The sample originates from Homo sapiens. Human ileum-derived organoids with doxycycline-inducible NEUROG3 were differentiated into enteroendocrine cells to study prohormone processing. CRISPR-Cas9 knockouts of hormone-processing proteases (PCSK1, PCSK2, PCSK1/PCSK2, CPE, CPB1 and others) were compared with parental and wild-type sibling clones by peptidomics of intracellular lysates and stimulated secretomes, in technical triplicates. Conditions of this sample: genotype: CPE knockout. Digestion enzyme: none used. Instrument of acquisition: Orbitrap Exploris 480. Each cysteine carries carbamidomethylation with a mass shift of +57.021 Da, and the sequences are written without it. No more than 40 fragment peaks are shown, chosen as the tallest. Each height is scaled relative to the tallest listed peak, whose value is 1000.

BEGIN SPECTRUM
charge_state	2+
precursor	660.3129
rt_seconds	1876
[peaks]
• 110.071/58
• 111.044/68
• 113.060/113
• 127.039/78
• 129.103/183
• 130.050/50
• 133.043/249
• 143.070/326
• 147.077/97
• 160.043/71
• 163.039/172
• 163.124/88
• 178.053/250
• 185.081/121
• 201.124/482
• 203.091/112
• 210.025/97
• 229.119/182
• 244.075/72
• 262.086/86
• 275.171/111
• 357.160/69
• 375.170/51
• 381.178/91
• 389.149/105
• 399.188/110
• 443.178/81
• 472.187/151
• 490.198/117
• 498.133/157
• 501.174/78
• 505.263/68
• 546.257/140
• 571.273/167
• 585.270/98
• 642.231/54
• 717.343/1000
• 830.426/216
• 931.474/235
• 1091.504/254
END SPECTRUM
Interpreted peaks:
mz,ion
147.077,y1
275.171,y2
505.263,y4
717.343,y6
830.426,y7
931.474,y8
1091.504,y9
546.257,y9++
229.119,b2
389.149,b3
490.198,b4
130.050,y1-NH3
472.187,b4-H2O
585.270,b5-H2O
201.124,a2
244.075,internal-CT-H2O
262.086,internal-CT
357.160,internal-ICT-H2O
375.170,internal-ICT
443.178,internal-PDTE
571.273,internal-PDTEK
133.043,imm C(cam)
Leading candidate: DICTLPDTEKQ [high]
Mods: only the fixed ones | Formula: C54H90N14O22S | Mass error: +2.9 ppm | Matched intensity: 65% | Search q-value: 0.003 | Precursor neutral mass: 1318.611 Da | Residues the ladder does not order: D1-I2, P6-D7, T8-E9